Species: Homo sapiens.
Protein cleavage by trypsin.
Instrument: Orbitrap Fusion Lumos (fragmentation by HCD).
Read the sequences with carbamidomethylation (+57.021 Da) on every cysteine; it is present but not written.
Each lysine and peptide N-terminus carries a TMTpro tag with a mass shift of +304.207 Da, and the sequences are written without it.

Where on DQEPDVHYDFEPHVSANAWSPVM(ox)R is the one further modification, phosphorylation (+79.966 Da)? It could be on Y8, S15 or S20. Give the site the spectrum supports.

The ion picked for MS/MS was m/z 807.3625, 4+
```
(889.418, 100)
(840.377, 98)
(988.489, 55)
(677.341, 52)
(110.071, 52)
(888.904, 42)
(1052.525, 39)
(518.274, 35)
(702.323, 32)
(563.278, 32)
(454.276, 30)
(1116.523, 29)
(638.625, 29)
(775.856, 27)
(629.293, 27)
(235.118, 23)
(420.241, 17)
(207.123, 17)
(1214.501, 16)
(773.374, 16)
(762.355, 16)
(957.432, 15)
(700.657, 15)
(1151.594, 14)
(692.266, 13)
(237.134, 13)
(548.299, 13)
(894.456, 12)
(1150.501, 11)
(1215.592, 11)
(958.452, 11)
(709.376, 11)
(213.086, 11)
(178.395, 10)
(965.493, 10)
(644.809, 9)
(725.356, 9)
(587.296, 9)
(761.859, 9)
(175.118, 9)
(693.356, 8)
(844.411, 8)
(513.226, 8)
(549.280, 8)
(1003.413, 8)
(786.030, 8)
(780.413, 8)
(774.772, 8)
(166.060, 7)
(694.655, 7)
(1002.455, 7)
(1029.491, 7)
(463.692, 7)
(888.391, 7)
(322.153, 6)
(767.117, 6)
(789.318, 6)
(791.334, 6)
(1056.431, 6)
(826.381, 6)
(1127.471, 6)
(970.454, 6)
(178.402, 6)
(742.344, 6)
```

The modification must be on S20, not on S15, to fit b15³⁺ at 700.657, b17³⁺ at 762.355 and b18³⁺ at 786.030. On the basis of b9²⁺ at 702.323, b11²⁺ at 840.377 and b12²⁺ at 888.904, the site that fits is S20, not Y8. The position is S20, as in DQEPDVHYDFEPHVSANAWS(ph)PVM(ox)R.

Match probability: 99%
Annotated peaks: H immonium 110.071, y1 175.118, internal PH-CO 207.123, internal PD 213.086, internal PH 235.118, internal VH 237.134, y2 322.153, b1 420.241, y4-CH4SO 454.276, y4 518.274, b2 548.299, b7²⁺ 563.278, y5-H3PO4 587.296, b13³⁺ 638.625, b8²⁺ 644.809, b3 677.341, b15³⁺ 700.657, b9²⁺ 702.323, y13-H3PO4²⁺ 725.356, b17³⁺ 762.355, y6-H3PO4 773.374, b10²⁺ 775.856, b18³⁺ 786.030, b11²⁺ 840.377, y7-H3PO4 844.411, b12²⁺ 888.904, b5 889.418, b13²⁺ 957.432, y8-H3PO4 958.452, b6 988.489, y17-H3PO4²⁺ 1002.455, y9-H3PO4 1029.491, y8 1056.431, y10-H3PO4 1116.523, y9 1127.471, y10-CH4SO 1150.501, y10 1214.501, y11-H3PO4 1215.592